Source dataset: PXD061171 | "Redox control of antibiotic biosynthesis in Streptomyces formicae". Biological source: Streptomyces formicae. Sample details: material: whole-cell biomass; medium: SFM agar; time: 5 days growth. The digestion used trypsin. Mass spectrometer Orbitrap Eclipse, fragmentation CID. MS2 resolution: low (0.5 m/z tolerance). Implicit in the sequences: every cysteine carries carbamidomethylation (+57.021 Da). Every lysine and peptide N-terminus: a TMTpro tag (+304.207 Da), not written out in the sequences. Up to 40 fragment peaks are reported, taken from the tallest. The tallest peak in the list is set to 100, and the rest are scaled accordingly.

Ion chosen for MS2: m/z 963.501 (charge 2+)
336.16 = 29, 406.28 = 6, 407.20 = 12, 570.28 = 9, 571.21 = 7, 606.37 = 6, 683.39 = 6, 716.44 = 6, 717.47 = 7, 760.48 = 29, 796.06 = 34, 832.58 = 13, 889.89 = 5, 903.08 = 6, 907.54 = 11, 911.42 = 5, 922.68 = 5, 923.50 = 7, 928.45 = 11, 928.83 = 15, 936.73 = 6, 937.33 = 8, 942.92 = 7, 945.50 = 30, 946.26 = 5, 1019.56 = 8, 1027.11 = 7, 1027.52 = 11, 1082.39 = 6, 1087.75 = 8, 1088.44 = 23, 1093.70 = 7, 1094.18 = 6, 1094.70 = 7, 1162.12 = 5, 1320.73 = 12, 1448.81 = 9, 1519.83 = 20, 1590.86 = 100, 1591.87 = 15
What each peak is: 336.16 y3; 407.20 y4; 606.37 y6; 1019.56 y10; 907.54 b5; 1093.70 b7; 1320.73 b9; 1448.81 b10; 1519.83 b11; 1590.86 b12; 945.50 y9-NH3; 1591.87 b12 M+1
Candidate peptides:
- DFQLVGEQVQAAPYG (90%)
Mods: only the fixed ones
Elemental formula: C81[13C]7H133N19[15N]2O27
Explained intensity: 49%
Bonds covered: 6 of 14
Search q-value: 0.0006
Taxon: Streptomyces formicae
Neutral mass: 1924.987 Da
Order not fixed by the main ion series: D1-V5, G6-E7, Q8-V9, P13-G15